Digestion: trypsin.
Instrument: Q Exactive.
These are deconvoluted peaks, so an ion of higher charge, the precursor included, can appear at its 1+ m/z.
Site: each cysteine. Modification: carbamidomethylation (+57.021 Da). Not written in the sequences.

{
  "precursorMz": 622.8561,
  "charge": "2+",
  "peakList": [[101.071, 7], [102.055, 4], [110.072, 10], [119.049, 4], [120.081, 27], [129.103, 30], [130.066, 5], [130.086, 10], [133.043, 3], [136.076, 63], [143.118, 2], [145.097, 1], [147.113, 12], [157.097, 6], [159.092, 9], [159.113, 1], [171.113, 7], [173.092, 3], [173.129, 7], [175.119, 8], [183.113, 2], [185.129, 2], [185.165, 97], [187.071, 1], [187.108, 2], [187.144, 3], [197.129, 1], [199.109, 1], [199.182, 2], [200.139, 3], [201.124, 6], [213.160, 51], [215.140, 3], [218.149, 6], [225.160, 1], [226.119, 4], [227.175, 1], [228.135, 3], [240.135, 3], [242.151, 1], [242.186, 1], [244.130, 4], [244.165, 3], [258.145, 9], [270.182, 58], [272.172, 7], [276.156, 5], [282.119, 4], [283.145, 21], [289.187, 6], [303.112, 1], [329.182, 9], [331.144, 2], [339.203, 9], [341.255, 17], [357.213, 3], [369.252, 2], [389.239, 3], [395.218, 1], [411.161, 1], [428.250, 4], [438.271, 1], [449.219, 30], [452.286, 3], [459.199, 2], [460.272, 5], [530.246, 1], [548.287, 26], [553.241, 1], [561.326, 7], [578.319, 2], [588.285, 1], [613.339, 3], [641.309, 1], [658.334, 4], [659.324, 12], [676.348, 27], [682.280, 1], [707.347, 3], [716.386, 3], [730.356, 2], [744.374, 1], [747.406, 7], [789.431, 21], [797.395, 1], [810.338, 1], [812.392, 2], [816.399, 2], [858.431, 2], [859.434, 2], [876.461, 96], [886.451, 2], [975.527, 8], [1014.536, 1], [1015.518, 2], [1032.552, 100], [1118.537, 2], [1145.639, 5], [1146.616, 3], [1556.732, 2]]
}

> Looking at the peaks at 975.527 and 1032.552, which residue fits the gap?
gap=57.025; residue=glycine (G); residue mass=57.021

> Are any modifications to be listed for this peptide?
No, none to report.

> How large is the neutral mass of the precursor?
Mass (neutral) 1243.698 Da, computed as (m/z − 1.00728) × 2.

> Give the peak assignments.
Imm-Q 101.071
y1-H2O 129.103
y1-NH3 130.086
Imm-C(cam) 133.043
internal-LG-CO 143.118
y1 147.113
internal-GV 157.097
internal-VS-CO 159.113
internal-LG 171.113
a2 185.165
internal-VS 187.108
y2-H2O 200.139
y2-NH3 201.124
b2 213.160
y2 218.149
internal-GVS-H2O 226.119
internal-QV 228.135
internal-IQ 242.151
a3 242.186
internal-GVS 244.130
b3 270.182
y3 289.187
internal-CAA 303.112
internal-SIQ 329.182
internal-VCA 331.144
a4 341.255
internal-LGVS 357.213
b4 369.252
y7++ 395.218
internal-VSIQ 428.250
b5-H2O 438.271
y4 449.219
internal-QVCA 459.199
y5 548.287
y6-NH3 659.324
y6 676.348
y7 789.431
y8-NH3 859.434
y8 876.461
y9 975.527
y10-H2O 1014.536
y10-NH3 1015.518
y10 1032.552
y11 1145.639

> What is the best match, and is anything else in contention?
VLGVSIQVCAAK 0.99

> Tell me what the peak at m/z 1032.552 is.
m/z: 1032.552 | Ion: y10 | Description: the last 10 residues (GVSIQVCAAK), charge 1+

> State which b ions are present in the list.
b2, b3 and b4.

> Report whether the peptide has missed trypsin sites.
No missed cleavages.

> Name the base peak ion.
The signal at m/z 1032.552 is annotated y10: the last 10 residues (GVSIQVCAAK), charge 1+.